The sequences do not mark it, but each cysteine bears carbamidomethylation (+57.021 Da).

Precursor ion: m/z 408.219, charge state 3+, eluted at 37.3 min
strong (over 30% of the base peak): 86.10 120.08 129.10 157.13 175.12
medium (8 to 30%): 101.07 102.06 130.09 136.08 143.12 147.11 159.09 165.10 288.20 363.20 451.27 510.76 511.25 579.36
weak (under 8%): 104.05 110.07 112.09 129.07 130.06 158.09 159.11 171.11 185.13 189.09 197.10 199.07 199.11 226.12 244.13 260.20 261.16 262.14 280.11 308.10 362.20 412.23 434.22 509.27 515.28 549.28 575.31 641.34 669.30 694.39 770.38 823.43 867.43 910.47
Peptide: ALQSEDKYLR
Estimated confidence: 0.99
Formula: C53H87N15O18; Monoisotopic mass: 1221.6354 Da; Matched intensity: 50%; Backbone bonds with an ion: 8 of 9; Residues the ladder does not order: A1-L2
Identified fragments: 175.12: y1, 288.20: y2, 451.27: y3, 579.36: y4, 694.39: y5, 823.43: y6, 910.47: y7, 185.13: b2, 158.09: y1-NH3, 510.76: y8-H2O^2, 511.25: b5-H2O, 157.13: a2, 244.13: internal DK, 86.10: L/I immonium, 101.07: Q immonium, 102.06: E immonium, 112.09: R-NH3 immonium, 136.08: Y immonium

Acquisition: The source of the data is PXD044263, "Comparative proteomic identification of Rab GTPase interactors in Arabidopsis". The biological material was derived from Arabidopsis thaliana. The study sought candidate interactors of post-Golgi Rab GTPases in Arabidopsis roots. GFP-tagged RAB-A5c, RAB-A2a and RAB-G3f were pulled down with anti-GFP beads from crosslinked microsomes, with untagged wild-type Col-0 plants as control, about three replicates per line. Interactor lists were ranked by comparing the proteomes. Sample details: strain: Col-0; material: roots; treatment: naphthyl acetic acid; dose: 5 µM; time: 3 days after treatment (17 days growth); medium: 0.3x Murashige and Skoog, 1% sucrose, liquid; extract: anti-GFP co-immunoprecipitation of crosslinked microsomes. The digest was prepared with trypsin. Spectra from Q Exactive.